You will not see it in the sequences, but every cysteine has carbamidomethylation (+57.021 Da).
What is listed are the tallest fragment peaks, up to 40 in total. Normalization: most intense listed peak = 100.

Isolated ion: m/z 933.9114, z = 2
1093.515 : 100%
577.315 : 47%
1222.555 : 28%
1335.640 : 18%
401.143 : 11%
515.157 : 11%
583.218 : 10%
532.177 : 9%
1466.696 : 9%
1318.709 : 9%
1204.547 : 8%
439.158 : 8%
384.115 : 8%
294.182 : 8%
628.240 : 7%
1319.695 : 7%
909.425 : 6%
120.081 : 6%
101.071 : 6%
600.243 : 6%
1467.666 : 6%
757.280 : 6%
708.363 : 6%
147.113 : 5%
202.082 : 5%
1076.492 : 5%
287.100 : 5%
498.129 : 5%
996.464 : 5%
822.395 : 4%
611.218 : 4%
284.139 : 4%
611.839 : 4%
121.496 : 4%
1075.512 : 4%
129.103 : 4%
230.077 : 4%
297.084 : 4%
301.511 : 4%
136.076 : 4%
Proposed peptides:
* NGDNMLEPSSNMPWFK, 0.99
Chemical formula: C81H119N21O26S2
Calculated mass: 1865.8077 Da
Intensity explained: 81%
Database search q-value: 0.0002
Specificity: one end was not made by the enzyme
Order not shown by the fragments: N1-D3, P13-W14
Identified fragments:
147.11,y1
294.18,y2
577.32,y4
708.36,y5
822.40,y6
909.43,y7
996.46,y8
1093.52,y9
1222.56,y10
1335.64,y11
1466.70,y12
287.10,b3
401.14,b4
532.18,b5
129.10,y1-H2O
1075.51,y9-H2O
1076.49,y9-NH3
1204.55,y10-H2O
384.12,b4-NH3
515.16,b5-NH3
628.24,b6-NH3
757.28,b7-NH3
202.08,int(SN)
230.08,int(DN)
284.14,int(PW)
120.08,Imm-F

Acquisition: The sample was digested using trypsin. For these measurements the instrument was Q Exactive and fragmentation was done by HCD.